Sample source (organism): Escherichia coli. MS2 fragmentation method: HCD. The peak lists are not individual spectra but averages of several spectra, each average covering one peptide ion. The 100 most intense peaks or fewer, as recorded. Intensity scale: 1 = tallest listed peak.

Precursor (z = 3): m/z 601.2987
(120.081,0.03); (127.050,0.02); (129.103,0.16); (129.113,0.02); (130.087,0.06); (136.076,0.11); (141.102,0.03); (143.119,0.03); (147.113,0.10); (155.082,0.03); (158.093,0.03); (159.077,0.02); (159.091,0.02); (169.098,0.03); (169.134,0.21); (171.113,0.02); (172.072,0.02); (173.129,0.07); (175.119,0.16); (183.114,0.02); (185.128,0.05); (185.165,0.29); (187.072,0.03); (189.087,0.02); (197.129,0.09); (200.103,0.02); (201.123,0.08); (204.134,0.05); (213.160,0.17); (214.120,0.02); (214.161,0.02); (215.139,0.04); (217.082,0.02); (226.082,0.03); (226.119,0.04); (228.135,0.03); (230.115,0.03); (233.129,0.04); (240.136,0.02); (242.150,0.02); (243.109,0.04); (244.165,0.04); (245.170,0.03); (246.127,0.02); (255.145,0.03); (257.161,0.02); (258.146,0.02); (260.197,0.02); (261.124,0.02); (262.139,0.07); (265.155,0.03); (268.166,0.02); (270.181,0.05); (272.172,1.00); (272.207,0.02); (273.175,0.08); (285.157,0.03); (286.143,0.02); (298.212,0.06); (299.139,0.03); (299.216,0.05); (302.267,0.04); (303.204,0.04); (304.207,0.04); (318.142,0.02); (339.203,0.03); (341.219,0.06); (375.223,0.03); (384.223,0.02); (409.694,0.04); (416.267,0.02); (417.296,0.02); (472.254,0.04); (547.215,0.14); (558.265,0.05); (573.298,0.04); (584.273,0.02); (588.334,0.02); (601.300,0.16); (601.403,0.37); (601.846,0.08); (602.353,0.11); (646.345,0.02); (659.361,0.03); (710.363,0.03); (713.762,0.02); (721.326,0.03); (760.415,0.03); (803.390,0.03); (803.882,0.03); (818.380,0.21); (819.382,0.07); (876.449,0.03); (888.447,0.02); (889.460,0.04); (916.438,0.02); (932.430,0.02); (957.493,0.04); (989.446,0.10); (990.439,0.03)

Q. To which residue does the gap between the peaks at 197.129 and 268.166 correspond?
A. A residue mass of 71.037, that of alanine (A), matches the observed gap of 71.037.

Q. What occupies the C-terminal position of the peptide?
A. The residue is lysine (K).

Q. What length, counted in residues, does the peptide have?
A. A total of 18 residues.

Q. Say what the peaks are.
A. y1 +K (147.113), y2 +D (262.139), y3 +L (375.223), y6 +AAA (588.334), y7 +A (659.361), y8 +T (760.415), y9 +E (889.460), y14²⁺ (710.363), y16²⁺ +AD (803.390), b2 +PV (197.129), b3 +A (268.166), y1-H2O (129.103), y1-NH3 (130.087), a2 (169.134), precursor³⁺ (601.300), y16²⁺ 13C (803.882)

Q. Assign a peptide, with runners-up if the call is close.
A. PVADSEADKETAAAALDK
Confidence in the match: 0.99

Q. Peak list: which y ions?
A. y1, y2, y3, y6, y7, y8, y9, y14 and y16.